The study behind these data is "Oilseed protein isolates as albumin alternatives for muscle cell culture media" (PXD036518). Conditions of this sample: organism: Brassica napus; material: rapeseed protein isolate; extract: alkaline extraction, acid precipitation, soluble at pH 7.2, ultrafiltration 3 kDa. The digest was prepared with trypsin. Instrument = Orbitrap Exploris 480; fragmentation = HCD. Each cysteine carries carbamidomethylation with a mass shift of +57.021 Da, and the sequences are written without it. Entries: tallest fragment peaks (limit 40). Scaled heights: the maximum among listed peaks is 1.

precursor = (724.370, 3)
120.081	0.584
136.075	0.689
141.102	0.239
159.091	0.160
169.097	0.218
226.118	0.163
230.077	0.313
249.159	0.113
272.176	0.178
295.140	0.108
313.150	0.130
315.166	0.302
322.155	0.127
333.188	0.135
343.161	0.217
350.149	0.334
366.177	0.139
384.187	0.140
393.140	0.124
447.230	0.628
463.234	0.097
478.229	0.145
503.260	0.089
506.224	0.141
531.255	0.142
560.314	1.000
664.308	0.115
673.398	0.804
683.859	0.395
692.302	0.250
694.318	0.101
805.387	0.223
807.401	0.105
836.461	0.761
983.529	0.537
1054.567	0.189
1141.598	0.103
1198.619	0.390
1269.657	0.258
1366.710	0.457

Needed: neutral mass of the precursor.
M = (m/z − 1.00728) × 3 = 2170.088 Da.

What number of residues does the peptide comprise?
20 residues in total.

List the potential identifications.
GGDIYWIPAGSAFYLLNTGR (0.99)

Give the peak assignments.
120.081 (immonium F); 136.075 (immonium Y); 141.102 (internal PA-CO); 159.091 (immonium W); 169.097 (internal PA); 226.118 (internal PAG); 230.077 (b3); 313.150 (internal PAGS); 315.166 (a4); 322.155 (internal YW-CO); 333.188 (y3); 343.161 (b4); 350.149 (internal YW); 384.187 (internal PAGSA); 447.230 (y4); 463.234 (internal IYW); 478.229 (a5); 506.224 (b5); 531.255 (internal PAGSAF); 560.314 (y5); 664.308 (a6); 673.398 (y6); 683.859 (y13++); 692.302 (b6); 805.387 (b7); 836.461 (y7); 983.529 (y8); 1054.567 (y9); 1141.598 (y10); 1198.619 (y11); 1269.657 (y12); 1366.710 (y13)

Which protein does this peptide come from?
BnaC04g15710D protein (BnaC04g15710D, A0A078FTS7, Brassica napus), residues 129 to 148 (shared; other genes: 2).

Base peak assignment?
Identity of m/z 560.314: y5 - the last 5 residues (LNTGR), charge 1+.

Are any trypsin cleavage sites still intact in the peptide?
None were missed.

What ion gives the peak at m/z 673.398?
The ion y6 accounts for m/z 673.398: the last 6 residues (LLNTGR), charge 1+.